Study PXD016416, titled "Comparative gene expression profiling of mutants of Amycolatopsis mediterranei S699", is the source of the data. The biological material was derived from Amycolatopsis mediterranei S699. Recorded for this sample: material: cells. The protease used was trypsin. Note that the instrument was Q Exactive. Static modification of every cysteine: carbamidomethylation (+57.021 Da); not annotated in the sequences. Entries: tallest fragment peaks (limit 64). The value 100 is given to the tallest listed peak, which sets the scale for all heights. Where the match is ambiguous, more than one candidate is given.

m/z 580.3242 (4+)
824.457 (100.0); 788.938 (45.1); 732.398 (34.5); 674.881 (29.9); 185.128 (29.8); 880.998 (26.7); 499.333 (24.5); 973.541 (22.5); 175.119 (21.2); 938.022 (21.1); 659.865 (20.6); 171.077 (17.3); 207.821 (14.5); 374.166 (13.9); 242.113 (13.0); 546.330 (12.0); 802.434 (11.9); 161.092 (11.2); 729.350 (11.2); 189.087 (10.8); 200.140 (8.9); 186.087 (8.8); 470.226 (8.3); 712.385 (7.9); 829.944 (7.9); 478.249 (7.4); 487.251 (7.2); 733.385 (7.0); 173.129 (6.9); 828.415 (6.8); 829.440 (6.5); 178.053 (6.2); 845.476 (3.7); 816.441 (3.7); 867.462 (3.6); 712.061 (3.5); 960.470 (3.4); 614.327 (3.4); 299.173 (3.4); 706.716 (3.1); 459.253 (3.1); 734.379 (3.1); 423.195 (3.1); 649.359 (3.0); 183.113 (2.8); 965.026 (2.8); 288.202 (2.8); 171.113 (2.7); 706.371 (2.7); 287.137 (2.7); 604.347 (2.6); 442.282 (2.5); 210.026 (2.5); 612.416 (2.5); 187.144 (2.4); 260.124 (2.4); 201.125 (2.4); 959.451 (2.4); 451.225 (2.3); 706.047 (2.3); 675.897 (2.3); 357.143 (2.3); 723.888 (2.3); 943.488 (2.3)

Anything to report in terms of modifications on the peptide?
Negative.

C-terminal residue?
Arginine, symbol R.

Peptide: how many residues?
Residues: 21.

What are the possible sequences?
#1 AISTANIALDAADRHWIPVKR (firm, 99%)

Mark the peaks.
internal ST-CO (161.092) | internal ST-H2O (171.077) | internal IS-CO (173.129) | y1 (175.119) | internal IS-H2O (183.113) | b2 (185.128) | internal AN (186.087) | internal ST (189.087) | internal IS (201.125) | internal STA-H2O (242.113) | internal STA (260.124) | internal TAN (287.137) | internal ANI (299.173) | internal STAN (374.166) | y4 (499.333) | y8 2+ (546.330) | y5 (612.416) | y17 3+ (649.359) | y11 2+ (674.881) | y19 3+ (712.061) | y12-NH3 2+ (723.888) | y12 2+ (732.398) | y13 2+ (788.938) | y14 2+ (824.457) | y15 2+ (880.998) | y16 2+ (938.022) | y17-NH3 2+ (965.026) | y17 2+ (973.541)

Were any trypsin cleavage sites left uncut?
The sequence shows 2: after R14 and K20.